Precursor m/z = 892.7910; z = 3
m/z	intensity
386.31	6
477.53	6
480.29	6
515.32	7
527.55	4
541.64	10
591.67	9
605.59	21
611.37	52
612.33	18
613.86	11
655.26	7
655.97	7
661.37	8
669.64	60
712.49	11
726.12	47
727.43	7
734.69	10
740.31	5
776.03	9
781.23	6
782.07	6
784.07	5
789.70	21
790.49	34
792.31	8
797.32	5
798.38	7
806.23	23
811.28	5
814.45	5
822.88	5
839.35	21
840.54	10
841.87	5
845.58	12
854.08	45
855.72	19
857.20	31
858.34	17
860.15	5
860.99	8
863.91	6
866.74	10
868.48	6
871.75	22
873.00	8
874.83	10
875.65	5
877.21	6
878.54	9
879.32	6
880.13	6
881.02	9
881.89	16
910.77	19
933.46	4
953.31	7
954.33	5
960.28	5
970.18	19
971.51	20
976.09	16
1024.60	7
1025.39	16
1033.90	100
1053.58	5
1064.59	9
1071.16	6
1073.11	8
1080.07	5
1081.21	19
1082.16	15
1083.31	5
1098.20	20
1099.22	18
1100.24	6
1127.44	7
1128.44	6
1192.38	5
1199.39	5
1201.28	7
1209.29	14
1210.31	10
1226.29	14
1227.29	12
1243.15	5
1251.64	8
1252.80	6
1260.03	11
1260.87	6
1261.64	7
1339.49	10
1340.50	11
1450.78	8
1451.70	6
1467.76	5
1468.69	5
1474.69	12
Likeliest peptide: (tmt)-REPQVNQQQLQQLMDMGFTR
Assignment confidence: near certain
PTMs: a TMT 6/10/11-plex tag on the N-terminus
Chemical formula: C110[13C]4H187N34[15N]O35S2
Calculated monoisotopic mass: 2675.3475 Da
Backbone bonds with an ion: 15 of 19
From protein: E3 ubiquitin-protein ligase HUWE1 (HUWE1, Q7Z6Z7)
Order taken from the database: R1-E2, P3-Q4, N6-Q7, F18-T19
Peak identities:
- b15^2+, 1033.90
- y5, 611.37
- y6, 726.12
- b12^2+, 854.08
- y7, 857.20
- b5, 839.35
- y9, 1098.20
- y8, 970.18
- y7 isotope, 858.34
- b14^2+, 976.09
- y10, 1226.29
- b8 or y10-NH3, 1209.29
- y10 isotope, 1227.29
- y10^2+, 613.86
- y12^2+, 734.69
- b5 isotope, 840.54
- y11, 1339.49
- b19^2+, 1251.64
- b10, 1450.78
- b2, 515.32
- b17^2+, 1127.44
- y13^2+, 798.38
- y4, 480.29
- b10 isotope, 1451.70
- b4, 740.31

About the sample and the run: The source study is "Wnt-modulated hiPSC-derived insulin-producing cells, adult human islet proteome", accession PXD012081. Species: Homo sapiens. Sample details: run type: fraction series; material: hiPSC-derived pancreatic endocrine cells and adult pancreatic islets (mixed in TMT pool); extract: basic pH reversed-phase peptide fraction. Proteins were digested with trypsin. Fragmentation was carried out by CID, with Orbitrap Fusion as the instrument. Fragment masses are of low resolution, good to about 0.5 m/z.